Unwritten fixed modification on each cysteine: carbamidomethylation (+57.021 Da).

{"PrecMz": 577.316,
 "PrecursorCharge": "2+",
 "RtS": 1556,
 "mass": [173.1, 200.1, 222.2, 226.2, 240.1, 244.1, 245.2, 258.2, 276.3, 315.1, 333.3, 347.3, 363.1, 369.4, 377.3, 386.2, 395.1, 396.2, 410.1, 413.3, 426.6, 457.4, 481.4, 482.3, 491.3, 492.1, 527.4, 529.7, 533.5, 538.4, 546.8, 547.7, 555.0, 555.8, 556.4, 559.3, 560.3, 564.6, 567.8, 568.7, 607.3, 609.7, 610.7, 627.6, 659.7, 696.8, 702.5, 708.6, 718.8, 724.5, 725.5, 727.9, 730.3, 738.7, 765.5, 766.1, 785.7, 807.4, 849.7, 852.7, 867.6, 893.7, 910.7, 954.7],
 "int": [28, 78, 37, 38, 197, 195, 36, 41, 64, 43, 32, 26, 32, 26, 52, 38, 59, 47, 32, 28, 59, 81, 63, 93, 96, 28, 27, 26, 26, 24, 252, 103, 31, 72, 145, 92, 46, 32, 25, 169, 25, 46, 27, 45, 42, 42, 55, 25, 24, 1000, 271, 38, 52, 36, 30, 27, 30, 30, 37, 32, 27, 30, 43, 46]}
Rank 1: [Carbamyl]-EEKPAVAAAPK, probability 0.90
Elemental formula: C50H84N14O17; Share of listed intensity explained: 50%; Backbone bonds with an ion: 9 of 10; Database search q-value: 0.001; Source protein: Alpha-crystallin B chain (Cryab, P23927); Observed mass: 1152.617 Da; Stretches of unproven order: P10-K11
What each peak is:
y8	724.5
y8 iso1	725.5
y2	244.1
p-H2O++	568.7
y6	556.4
y10++	491.3
y10-H2O++	482.3
y5	457.4
b9	910.7
y3	315.1
y2-H2O	226.2
y4	386.2
y9	852.7
b1	173.1
b3-NH3	413.3
b4	527.4

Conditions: The sample is from Mus musculus. Digestion of the proteins employed trypsin. Instrument for these spectra: LTQ Orbitrap Elite. Fragment m/z values are accurate only to about 0.5.